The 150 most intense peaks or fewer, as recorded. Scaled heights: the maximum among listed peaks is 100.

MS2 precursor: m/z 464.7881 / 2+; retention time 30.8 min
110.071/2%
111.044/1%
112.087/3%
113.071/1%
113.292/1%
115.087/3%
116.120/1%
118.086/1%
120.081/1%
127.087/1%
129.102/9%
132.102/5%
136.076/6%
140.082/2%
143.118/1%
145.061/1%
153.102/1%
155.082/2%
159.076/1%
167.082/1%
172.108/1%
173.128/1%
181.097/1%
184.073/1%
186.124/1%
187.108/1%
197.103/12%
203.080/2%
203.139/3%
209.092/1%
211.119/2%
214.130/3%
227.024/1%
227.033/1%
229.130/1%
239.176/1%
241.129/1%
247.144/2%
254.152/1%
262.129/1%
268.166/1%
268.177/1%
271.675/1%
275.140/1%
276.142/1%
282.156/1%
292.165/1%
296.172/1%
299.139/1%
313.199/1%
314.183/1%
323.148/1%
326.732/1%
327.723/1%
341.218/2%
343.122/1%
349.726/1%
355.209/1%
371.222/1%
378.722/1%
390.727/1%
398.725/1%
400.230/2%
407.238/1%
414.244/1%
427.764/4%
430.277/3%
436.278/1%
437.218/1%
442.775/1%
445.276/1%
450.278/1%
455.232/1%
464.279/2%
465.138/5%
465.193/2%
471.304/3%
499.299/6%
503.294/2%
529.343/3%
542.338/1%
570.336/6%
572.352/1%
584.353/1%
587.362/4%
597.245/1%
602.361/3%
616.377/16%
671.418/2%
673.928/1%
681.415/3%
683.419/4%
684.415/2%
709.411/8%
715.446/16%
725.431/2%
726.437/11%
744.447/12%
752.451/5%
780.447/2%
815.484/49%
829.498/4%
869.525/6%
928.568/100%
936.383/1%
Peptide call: LRSAAARAL
Confidence: 0.98
Not ruled out: none found
Calculated monoisotopic mass: 927.5614 Da
Cleavages seen: 6 of 8
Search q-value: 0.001
From protein: Stromelysin-3 (MMP11, P24347)
Protein positions: 7-15
Taxon: Homo sapiens
Ions assigned: y1 132.102 | y2 203.139 | y4 430.277 | y6 572.352 | y8 815.484 | b5 499.299 | b6 570.336 | b7 726.437 | b7-17 709.411 | b7-17(2+) 355.209 | b8-17 780.447 | b8-17(2+) 390.727 | a5 471.304 | a6 542.338 | prec 928.568 | imm. R-17 112.087

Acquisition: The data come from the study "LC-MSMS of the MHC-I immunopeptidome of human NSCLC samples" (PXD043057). This one is from Homo sapiens. Measurement was carried out with no protease digestion. Spectra from orbitrap.